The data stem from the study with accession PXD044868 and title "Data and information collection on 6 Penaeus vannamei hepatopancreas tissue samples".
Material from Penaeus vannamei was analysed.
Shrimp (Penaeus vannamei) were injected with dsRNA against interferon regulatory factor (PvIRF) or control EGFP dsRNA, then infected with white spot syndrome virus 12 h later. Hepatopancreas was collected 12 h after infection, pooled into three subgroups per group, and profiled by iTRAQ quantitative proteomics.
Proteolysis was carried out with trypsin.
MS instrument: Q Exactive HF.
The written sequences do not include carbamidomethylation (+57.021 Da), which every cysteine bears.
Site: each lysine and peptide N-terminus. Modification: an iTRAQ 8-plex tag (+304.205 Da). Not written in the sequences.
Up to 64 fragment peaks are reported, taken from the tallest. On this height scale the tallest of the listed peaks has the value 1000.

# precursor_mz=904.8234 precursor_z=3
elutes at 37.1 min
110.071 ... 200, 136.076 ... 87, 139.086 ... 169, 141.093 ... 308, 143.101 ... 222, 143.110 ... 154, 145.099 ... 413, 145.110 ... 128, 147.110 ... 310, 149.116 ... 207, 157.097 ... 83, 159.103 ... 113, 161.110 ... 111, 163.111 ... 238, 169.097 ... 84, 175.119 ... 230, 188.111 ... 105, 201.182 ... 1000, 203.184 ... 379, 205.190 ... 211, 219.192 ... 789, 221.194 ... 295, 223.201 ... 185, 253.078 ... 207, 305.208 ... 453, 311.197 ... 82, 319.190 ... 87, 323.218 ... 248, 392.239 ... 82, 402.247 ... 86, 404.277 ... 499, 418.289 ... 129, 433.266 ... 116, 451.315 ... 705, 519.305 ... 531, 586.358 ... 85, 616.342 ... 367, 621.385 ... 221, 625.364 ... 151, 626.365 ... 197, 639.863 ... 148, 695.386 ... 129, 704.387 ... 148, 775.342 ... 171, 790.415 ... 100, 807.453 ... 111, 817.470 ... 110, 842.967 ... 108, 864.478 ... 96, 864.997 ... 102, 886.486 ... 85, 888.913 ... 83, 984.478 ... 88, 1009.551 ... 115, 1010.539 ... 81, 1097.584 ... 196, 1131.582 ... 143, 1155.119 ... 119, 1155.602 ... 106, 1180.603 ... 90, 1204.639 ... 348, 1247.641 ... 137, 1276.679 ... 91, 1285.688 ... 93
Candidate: VDGQLVVRPYTPVSSDEDK 99%
Modified residues: only the fixed ones | Monoisotopic mass: 2711.4591 Da | Intensity explained: 24% | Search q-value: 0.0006 | From protein: NADH-cytochrome b5 reductase (C7M84_007951, A0A3R7M6V6) | Protein positions: 86-104 | Protein's organism: Penaeus vannamei | Measured neutral mass: 2711.448 Da | Residues whose order the peaks leave open: G3-Q4, V6-R8, P9-T11, P12-V13, S14-D16, E17-D18
Peak assignments: y1+ at 451.32 | y3+ at 695.39 | y6+ at 984.48 | y8+ at 1180.60 | y17++ at 1097.58 | b1+ at 404.28 | b2+ at 519.31 | b4+ at 704.39 | b5+ at 817.47 | b8++ at 586.36 | b13++ at 865.00 | b16++ at 1009.55 | b18++ at 1131.58 | b9-NH3++ at 626.37 | Y immonium at 136.08